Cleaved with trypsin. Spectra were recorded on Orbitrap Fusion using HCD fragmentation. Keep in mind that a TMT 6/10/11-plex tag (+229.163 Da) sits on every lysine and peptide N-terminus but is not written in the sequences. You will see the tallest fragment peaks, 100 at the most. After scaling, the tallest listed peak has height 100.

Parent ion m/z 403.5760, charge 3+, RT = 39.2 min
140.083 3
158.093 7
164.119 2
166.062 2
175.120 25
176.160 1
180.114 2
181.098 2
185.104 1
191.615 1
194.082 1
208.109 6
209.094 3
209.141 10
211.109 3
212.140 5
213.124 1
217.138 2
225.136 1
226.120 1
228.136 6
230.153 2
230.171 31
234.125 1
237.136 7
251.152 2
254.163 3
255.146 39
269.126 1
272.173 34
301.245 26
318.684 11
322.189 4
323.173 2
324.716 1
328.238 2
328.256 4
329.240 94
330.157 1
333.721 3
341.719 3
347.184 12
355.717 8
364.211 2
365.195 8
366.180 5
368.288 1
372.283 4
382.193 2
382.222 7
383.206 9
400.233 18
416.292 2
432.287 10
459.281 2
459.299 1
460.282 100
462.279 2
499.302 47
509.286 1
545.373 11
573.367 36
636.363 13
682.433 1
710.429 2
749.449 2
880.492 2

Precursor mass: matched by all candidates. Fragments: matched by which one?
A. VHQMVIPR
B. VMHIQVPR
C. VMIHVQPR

VMIHVQPR (C). Tally of matched b and y ions: 4 for A, 9 for B and 13 for C.

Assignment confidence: 99%
Peak annotations: 175.120 (y1), 272.173 (y2), 400.233 (y3), 499.302 (y4), 636.363 (y5), 318.684 (y5^2), 749.449 (y6), 880.492 (y7), 329.240 (b1), 460.282 (b2), 573.367 (b3), 710.429 (b4), 355.717 (b4^2), 158.093 (y1-NH3), 254.163 (y2-H2O), 255.146 (y2-NH3), 382.222 (y3-H2O), 383.206 (y3-NH3), 301.245 (a1), 432.287 (a2), 545.373 (a3), 682.433 (a4), 209.141 (internal-HV-CO), 226.120 (internal-QP), 228.136 (internal-VQ), 237.136 (internal-HV), 251.152 (internal-IH), 365.195 (internal-HVQ), 382.193 (internal-MIH), 230.171 (cleaved tag)